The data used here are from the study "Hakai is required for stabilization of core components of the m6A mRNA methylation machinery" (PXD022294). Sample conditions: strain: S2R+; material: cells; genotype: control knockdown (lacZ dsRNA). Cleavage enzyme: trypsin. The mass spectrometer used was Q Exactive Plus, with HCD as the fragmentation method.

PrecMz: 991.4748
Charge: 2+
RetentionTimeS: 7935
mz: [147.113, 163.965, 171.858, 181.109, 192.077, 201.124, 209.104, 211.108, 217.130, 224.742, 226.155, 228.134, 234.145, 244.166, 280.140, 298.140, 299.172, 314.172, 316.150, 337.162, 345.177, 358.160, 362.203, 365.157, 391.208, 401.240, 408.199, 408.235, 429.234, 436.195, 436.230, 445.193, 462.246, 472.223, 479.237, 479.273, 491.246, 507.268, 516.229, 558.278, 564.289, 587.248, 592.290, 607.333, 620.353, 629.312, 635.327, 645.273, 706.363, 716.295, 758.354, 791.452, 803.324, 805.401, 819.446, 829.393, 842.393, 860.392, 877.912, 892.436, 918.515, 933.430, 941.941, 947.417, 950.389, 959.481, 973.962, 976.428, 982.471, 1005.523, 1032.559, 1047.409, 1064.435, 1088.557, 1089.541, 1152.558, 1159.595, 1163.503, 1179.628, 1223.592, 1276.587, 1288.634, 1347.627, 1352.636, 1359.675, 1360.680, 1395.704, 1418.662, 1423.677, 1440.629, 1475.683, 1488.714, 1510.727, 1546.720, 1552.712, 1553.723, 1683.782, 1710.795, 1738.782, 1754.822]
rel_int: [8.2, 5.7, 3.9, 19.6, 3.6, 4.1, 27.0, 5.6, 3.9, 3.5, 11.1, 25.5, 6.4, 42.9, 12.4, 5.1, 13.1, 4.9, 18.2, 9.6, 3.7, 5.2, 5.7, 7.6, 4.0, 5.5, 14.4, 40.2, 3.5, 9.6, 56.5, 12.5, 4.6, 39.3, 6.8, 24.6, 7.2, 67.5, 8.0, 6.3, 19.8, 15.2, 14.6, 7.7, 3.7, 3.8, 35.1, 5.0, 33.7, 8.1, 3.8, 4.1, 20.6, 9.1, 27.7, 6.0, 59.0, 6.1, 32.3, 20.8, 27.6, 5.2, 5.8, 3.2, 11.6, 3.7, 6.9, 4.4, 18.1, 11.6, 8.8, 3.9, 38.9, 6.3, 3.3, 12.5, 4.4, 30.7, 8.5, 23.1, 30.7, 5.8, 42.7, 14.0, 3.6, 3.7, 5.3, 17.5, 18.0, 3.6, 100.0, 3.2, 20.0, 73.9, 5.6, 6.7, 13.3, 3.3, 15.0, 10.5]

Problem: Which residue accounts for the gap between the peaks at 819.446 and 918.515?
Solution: That is a gap of 99.069, so it matches valine (V) (residue mass 99.068).

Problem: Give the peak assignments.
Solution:
y1 147.113
y2 244.166
y3 472.223
y4 587.248
y5 716.295
y6 803.324
y7 950.389
y8 1064.435
y9 1163.503
y10 1276.587
y11 1347.627
y12 1418.662
y13 1475.683
y14 1546.720
y15 1683.782
y15++ 842.393
y16 1754.822
y16++ 877.912
y17++ 941.941
b2 228.134
b3 299.172
b4 436.230
b5 507.268
b6 564.289
b7 635.327
b8 706.363
b9 819.446
b10 918.515
b11 1032.559
b12 1179.628
b14 1395.704
b15 1510.727
b16 1738.782
y2-H2O 226.155
y8-NH3 1047.409
y17-NH3++ 933.430
b2-NH3 211.108
a4 408.235
a5 479.273
a7 607.333
a9 791.452
a16 1710.795
precursor-H2O++ 982.471
AH-CO internal 181.109
AH internal 209.104
AHA internal 280.140
QAH internal 337.162
QAHA internal 408.199

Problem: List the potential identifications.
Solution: VQAHAGAALVNFSEDC[+125.0477]PK
Estimated probability: 99%
Other possibilities: -
Likely interfering peptide: ISDLEAEAM[+15.9949]LSNVTEQSK/2 at m/z 990.97, with b2 201.124, y2 234.145, b3 316.150, y3 362.203, b4 429.234, y4 491.246, b5 558.278, y5 592.290, b6 629.312, b7 758.354, y7 805.401, b8 829.393, y8 892.436, b9 976.428, y9 1005.523, y10 1152.558, y11 1223.592, y12 1352.636, y13 1423.677, y14 1552.712